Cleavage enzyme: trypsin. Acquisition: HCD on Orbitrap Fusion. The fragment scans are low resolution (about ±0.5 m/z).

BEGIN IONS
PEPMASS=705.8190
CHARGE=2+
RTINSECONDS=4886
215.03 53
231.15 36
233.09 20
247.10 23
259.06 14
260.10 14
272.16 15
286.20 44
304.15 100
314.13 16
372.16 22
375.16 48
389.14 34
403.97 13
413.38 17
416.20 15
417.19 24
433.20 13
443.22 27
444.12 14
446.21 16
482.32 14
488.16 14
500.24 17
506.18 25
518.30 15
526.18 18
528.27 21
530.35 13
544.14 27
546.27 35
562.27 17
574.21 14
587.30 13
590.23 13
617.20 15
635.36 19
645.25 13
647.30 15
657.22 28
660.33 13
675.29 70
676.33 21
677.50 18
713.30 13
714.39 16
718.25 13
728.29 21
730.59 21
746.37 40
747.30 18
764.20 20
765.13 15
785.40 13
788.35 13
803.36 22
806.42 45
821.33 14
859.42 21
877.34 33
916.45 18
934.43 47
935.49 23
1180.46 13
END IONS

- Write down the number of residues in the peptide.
  The peptide is 13 residues long.

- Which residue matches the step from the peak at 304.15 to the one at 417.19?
  It works out to 113.04, which fits leucine or isoleucine (L/I) (residue mass 113.08).

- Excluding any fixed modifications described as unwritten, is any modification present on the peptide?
  Negative.

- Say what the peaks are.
  231.15 -> y2 +VL | 233.09 -> b2 +MT | 304.15 -> b3 +A | 417.19 -> b4 +I | 546.27 -> b5 +E | 675.29 -> b6 +E | 806.42 -> b7 +M | 877.34 -> b8 +A | 934.43 -> b9 +G | 1180.46 -> b11 +MD | 587.30 -> y6-H2O | 215.03 -> b2-H2O | 286.20 -> b3-H2O | 528.27 -> b5-H2O | 657.22 -> b6-H2O | 788.35 -> b7-H2O | 859.42 -> b8-H2O | 916.45 -> b9-H2O | 518.30 -> a5 | 647.30 -> a6 | 676.33 -> b6 iso1 | 935.49 -> b9 iso1

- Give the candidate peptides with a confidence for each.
  MTAIEEMAGMDVL [99%]

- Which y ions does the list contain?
  y2.